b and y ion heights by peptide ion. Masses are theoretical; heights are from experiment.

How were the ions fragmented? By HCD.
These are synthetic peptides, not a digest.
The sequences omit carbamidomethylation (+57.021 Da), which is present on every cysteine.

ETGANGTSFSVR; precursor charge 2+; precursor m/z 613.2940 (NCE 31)
175.12 446 y_1
231.10 169 b_2
274.19 116 y_2
288.12 197 b_3
359.16 76 b_4
361.22 340 y_3
377.20 1 y_7^2+
434.22 25 y_8^2+
473.20 21 b_5
498.25 12 y_10^2+
508.29 362 y_4
530.22 12 b_6
548.77 94 y_11^2+
595.32 734 y_5
631.27 1 b_7
696.37 316 y_6
753.39 999 y_7
867.43 777 y_8
938.47 92 y_9
952.40 2 b_10
995.49 520 y_10
1051.47 2 b_11
1096.54 9 y_11

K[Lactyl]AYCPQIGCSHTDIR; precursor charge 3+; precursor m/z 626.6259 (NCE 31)
175.12 512 y_1
272.16 442 b_2
288.20 999 y_2
321.17 85 y_5^2+
346.66 19 b_5^2+
364.69 22 y_6^2+
403.23 45 y_3
435.22 352 b_3
495.74 7 b_8^2+
529.76 5 y_9^2+
575.75 43 b_9^2+
593.79 92 y_10^2+
619.27 7 b_10^2+
641.34 110 y_5
728.37 106 y_6
820.37 24 b_6
839.38 70 y_14^2+
888.40 57 y_7
945.42 18 y_8
990.47 27 b_8
1237.53 15 b_10

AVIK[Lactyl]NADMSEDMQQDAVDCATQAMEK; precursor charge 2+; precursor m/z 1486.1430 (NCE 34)
171.11 309 b_2
284.20 315 b_3
407.20 659 y_3
478.23 899 y_4
606.29 377 y_5
669.39 612 b_6
707.34 999 y_6

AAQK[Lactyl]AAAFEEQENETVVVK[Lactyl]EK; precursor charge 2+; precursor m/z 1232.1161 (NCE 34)
143.08 180 b_2
271.14 349 b_3
276.16 201 y_2
471.26 561 b_4
476.27 999 y_3
542.29 455 b_5
575.34 726 y_4
613.33 331 b_6
674.41 844 y_5
684.37 156 b_7
773.48 126 y_6
874.52 160 y_7
1003.57 91 y_8
1117.61 242 y_9
1374.71 132 y_11
1503.75 126 y_12
1632.80 158 y_13
1779.86 162 y_14

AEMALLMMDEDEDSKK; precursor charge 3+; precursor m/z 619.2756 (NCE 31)
147.11 261 y_1
201.09 999 b_2
275.21 49 y_2
332.13 198 b_3
361.17 37 y_6^2+
362.24 115 y_3
403.16 46 b_4
477.27 61 y_4
483.21 101 y_8^2+
516.25 91 b_5
548.73 100 y_9^2+
614.25 128 y_10^2+
629.33 38 b_6
670.79 78 y_11^2+
727.33 106 y_12^2+
762.85 106 y_13^2+
828.37 78 y_14^2+
850.38 179 y_7
891.41 16 b_8
965.41 279 y_8
1096.45 338 y_9
1227.49 416 y_10
1340.57 89 y_11
1453.65 19 y_12